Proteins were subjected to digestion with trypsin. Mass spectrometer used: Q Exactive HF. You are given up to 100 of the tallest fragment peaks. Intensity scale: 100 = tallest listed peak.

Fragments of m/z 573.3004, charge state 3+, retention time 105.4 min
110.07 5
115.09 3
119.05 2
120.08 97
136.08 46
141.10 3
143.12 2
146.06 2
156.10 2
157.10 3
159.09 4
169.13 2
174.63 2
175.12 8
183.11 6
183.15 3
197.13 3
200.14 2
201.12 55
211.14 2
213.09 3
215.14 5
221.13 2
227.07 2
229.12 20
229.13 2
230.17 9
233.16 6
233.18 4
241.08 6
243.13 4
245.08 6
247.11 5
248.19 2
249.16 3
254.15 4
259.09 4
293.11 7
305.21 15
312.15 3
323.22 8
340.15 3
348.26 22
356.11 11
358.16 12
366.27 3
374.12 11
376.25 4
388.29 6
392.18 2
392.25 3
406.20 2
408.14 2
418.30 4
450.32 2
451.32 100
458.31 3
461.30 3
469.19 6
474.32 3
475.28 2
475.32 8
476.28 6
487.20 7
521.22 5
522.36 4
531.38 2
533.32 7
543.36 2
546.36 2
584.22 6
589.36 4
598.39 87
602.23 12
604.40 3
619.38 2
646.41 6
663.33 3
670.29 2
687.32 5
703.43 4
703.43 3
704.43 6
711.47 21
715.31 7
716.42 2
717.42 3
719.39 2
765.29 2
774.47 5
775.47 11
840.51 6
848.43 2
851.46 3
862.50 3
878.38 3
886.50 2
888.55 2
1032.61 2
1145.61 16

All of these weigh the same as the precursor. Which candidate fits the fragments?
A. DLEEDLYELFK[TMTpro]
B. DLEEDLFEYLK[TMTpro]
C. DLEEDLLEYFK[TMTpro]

A, sequence DLEEDLYELFK[TMTpro].

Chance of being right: 99%
Labelled peaks: y(1) 451.32 | y(2) 598.39 | y(3) 711.47 | y(4) 840.51 | b(2) 229.12 | b(3) 358.16 | b(4) 487.20 | b(5) 602.23 | b(6) 715.31 | b(7) 878.38 | b(3)-H2O 340.15 | b(4)-H2O 469.19 | b(5)-H2O 584.22 | a(2) 201.12 | a(6) 687.32 | internal LE-CO 215.14 | internal ED-H2O 227.07 | internal EE-H2O 241.08 | internal LE 243.13 | internal ED 245.08 | internal EE 259.09 | internal YE 293.11 | internal EED-H2O 356.11 | internal EED 374.12 | internal DLY 392.18 | internal LYE 406.20 | internal EDLY 521.22 | immonium F 120.08 | immonium Y 136.08 | cleaved tag 305.21